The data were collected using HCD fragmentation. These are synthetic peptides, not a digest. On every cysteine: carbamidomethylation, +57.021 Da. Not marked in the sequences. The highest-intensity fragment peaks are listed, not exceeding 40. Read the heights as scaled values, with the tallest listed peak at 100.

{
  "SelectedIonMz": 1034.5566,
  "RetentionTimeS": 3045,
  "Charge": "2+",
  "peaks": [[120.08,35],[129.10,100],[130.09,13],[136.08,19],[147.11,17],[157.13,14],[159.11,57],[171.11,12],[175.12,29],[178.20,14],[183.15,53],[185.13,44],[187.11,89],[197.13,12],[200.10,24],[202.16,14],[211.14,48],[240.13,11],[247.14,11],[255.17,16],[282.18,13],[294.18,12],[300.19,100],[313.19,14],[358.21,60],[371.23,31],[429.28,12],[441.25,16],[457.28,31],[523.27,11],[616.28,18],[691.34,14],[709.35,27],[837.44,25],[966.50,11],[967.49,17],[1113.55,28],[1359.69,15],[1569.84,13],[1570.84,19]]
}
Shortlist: {"SVIAQPIFVFEKGEQTFK": "99%"}
Modified residues: none
Elemental formula: C98H150N22O27
Mass error: -2.6 ppm
Intensity explained: 82%
Order not fixed by the main ion series: S1-V2, P6-I7, F8-V9, G13-T16
Assignments: 120.08 = Imm-F, 129.10 = y1-H2O+, 130.09 = y1-NH3+, 147.11 = y1+, 157.13 = int. IA-CO, 159.11 = a2+, 183.15 = int. PI-CO, 185.13 = int. IA, 187.11 = b2+, 200.10 = int. AQ, 211.14 = int. PI, 247.14 = int. FV, 282.18 = b3-H2O+, 294.18 = y2+, 300.19 = b3+, 313.19 = int. IAQ, 358.21 = int. PIF, 371.23 = b4+, 457.28 = int. PIFV, 691.34 = y6-H2O+, 709.35 = y6+, 837.44 = y7+, 966.50 = y8+, 1113.55 = y9+, 1359.69 = y11+, 1569.84 = y13+, 1570.84 = y13+ 13C